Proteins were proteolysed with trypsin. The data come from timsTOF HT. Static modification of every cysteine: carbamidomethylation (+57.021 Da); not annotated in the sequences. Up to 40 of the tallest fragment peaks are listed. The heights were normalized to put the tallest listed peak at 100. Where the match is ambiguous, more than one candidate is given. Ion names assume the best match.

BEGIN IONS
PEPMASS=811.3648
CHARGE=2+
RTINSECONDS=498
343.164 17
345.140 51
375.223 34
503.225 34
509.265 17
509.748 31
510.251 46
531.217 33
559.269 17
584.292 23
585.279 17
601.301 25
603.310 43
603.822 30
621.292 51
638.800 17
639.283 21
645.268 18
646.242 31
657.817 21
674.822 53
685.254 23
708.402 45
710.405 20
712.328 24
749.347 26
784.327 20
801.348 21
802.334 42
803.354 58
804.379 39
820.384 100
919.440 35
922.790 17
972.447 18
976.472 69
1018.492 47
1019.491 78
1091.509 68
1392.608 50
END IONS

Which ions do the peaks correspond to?
820.38,y7
976.47,y9
1091.51,y10
803.35,y7-NH3
345.14,b3
621.29,y5
1392.61,y12
802.33,b7
503.23,a4
375.22,y3
531.22,b4
646.24,b5
749.35,y6
685.25,b6-H2O
784.33,b7-H2O

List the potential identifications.
TQDWN(deam)GVAQDMLDK
Match confidence: very strong, 99%

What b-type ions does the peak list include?
b3, b4, b5 and b7.

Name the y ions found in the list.
y3, y5, y6, y7, y9, y10 and y12.

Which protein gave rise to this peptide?
Beta-xylanase (Cthe_2590, A3DIL1), residues 73 to 86.

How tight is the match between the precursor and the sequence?
The theoretical value, m/z 811.3618, yields a relative error of +3.7 ppm.